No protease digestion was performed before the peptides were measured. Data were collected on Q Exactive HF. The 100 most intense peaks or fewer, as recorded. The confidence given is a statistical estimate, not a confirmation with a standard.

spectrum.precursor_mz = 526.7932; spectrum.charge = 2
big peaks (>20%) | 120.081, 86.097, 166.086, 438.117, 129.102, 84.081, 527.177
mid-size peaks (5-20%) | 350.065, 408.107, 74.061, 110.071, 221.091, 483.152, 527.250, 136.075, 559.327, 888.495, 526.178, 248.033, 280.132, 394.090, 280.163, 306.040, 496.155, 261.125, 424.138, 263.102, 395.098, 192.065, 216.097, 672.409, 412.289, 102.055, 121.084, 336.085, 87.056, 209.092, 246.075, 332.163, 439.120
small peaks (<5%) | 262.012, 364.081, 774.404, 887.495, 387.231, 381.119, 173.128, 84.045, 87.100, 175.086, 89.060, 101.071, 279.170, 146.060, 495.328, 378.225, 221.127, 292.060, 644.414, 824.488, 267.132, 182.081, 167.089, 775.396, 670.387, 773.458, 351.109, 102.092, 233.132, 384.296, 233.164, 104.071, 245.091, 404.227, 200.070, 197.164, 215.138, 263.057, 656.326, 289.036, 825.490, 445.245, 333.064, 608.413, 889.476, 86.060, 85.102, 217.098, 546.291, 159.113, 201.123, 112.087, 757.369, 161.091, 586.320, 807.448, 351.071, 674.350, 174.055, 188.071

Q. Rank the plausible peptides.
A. KVAIM[+15.9949]ITNF (high, 99%)

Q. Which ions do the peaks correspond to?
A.
120.08,Imm-F
86.10,Imm-L/I
166.09,y_1
84.08,Imm-K-NH3
74.06,Imm-T
559.33,b_5
280.13,y_2
280.16,b_5^2
263.10,y_2-NH3
672.41,b_6
412.29,b_4
121.08,Imm-F+i
87.06,Imm-N
332.16,int AIM[+15.9949]
887.50,b_8
387.23,b_7^2
87.10,Imm-L/I+i
495.33,b_5-CH4SO
378.23,b_7-H2O^2
644.41,a_6
167.09,y_1+i
773.46,b_7
384.30,a_4
445.25,int AIM[+15.9949]I
608.41,b_6-CH4SO